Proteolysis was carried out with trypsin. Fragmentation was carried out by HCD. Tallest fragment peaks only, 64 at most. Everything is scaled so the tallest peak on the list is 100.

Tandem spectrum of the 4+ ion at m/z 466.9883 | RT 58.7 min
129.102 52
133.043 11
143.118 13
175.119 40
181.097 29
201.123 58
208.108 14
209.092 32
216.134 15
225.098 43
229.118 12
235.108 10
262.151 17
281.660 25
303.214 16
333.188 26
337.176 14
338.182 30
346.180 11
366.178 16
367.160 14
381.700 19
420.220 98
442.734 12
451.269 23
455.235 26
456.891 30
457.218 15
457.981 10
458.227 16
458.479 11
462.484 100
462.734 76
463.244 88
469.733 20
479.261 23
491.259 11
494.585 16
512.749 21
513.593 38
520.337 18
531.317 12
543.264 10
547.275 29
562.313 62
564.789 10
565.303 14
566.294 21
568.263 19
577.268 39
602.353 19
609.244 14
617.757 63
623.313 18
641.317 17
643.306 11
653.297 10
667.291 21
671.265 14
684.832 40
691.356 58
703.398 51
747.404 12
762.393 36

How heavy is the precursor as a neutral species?
Neutral mass = 4 × (m/z − 1.00728) = 1863.924 Da.

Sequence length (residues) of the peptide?
Length: 16 residues.

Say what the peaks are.
- y1 +R, 175.119
- y2 +K, 303.214
- y3 +C(+57.02), 463.244
- y4 +V, 562.313
- y4++, 281.660
- y5 +E, 691.356
- y5++, 346.180
- y6 +A, 762.393
- y6++, 381.700
- y7++ +F, 455.235
- y8++ +D, 512.749
- y9++ +E, 577.268
- y10++ +K, 641.317
- y11++ +S, 684.832
- y11+++, 456.891
- y12+++ +L, 494.585
- y13+++ +G, 513.593
- y14+++ +T, 547.275
- y5-H2O++, 337.176
- y9-H2O++, 568.263
- b2-H2O, 208.108
- b2-NH3, 209.092
- b4-H2O, 366.178
- b4-NH3, 367.160
- b5-H2O, 479.261
- b6-H2O, 566.294
- b9-H2O++, 469.733
- b10-H2O++, 543.264
- b12-H2O++, 643.306
- parent-H2O++++, 462.484
- parent-NH3++++, 462.734
- LS internal, 201.123
- SK internal, 216.134
- EV internal, 229.118
- immonium C(cam), 133.043

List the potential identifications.
- QPTGLSKEDFAEVC(+57.02)KR [almost certain, 99%]

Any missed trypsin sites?
2, namely after K7 and K15.

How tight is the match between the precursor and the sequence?
The m/z should be 466.9860 in theory, so the error is +4.9 ppm.